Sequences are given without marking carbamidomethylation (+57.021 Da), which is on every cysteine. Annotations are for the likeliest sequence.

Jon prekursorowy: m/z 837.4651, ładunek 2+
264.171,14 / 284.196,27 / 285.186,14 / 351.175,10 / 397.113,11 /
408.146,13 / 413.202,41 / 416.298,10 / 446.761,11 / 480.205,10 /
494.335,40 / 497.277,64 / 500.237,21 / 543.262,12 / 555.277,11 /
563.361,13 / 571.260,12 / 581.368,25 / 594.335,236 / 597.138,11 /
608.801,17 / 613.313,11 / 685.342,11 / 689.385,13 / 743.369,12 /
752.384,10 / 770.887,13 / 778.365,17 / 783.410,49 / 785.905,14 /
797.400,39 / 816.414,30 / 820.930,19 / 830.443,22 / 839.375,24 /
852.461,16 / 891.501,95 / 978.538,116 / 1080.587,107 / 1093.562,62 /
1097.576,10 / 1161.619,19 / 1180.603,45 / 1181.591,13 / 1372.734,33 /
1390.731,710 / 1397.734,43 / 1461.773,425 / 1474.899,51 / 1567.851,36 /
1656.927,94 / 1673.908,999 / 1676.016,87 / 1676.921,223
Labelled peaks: y4+ 497.28, y5+ 594.34, y7+ 891.50, y8+ 978.54, y9+ 1093.56, y10+ 1180.60, y12+ 1390.73, y13+ 1461.77, b3+ 284.20, b5+ 494.34, b6+ 581.37, b8+ 783.41, b10+ 1080.59, y12-H2O+ 1372.73, b6-H2O+ 563.36, int PISD 413.20, int DSPK(+72.02) 500.24
Suggested sequence: IVAPISDSPK(+72.02)PPPQR
Certainty: 90%
Bond coverage: 8 of 14; Protein match: 6-phosphogluconolactonase (Pgls, Q9CQ60); Taxon: Mus musculus; Order not shown by the fragments: I1-V2, P4-I5, P9-K10, P12-R15

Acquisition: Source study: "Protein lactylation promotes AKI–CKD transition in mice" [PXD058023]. Source species: Mus musculus. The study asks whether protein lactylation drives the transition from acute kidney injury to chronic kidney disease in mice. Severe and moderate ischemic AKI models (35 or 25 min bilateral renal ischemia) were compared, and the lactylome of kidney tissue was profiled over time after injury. Sample conditions: material: kidney. Enzymatic digestion was performed using trypsin. The peptides were measured on timsTOF Pro. The peak lists were processed by MaxQuant, which moves fragments of known charge to their 1+ m/z.